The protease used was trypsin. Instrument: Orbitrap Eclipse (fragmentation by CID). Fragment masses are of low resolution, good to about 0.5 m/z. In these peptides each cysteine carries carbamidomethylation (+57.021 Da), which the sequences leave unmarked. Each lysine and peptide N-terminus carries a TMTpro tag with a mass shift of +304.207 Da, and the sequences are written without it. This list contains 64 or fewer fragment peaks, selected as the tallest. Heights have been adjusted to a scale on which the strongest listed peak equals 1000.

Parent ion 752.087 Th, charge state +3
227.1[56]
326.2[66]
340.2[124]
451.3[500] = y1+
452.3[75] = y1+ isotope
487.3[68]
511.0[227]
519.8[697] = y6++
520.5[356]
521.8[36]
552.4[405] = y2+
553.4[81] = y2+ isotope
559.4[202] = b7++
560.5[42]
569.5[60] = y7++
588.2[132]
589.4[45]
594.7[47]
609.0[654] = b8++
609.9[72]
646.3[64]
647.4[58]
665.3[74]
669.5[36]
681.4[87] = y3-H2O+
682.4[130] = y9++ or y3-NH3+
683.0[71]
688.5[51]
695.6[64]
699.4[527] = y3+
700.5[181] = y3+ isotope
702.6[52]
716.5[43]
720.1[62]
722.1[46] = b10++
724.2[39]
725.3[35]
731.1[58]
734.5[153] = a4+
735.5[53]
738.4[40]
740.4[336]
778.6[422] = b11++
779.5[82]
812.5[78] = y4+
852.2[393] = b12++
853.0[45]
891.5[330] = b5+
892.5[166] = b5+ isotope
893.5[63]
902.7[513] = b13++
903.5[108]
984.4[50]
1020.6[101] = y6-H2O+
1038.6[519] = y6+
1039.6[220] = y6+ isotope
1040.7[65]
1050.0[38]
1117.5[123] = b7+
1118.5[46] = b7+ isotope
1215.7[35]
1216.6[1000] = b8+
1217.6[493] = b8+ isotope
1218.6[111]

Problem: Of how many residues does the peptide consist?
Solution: The peptide is 14 residues long.

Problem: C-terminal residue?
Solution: K, that is, lysine.

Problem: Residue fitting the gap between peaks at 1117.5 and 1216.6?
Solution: The gap comes to 99.1. The residue that fits is valine (V), residue mass 99.1.

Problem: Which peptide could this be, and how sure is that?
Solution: QTLDEPEVPEIFTK [99%]

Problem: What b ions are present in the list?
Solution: b5, b7, b8, b10, b11, b12 and b13.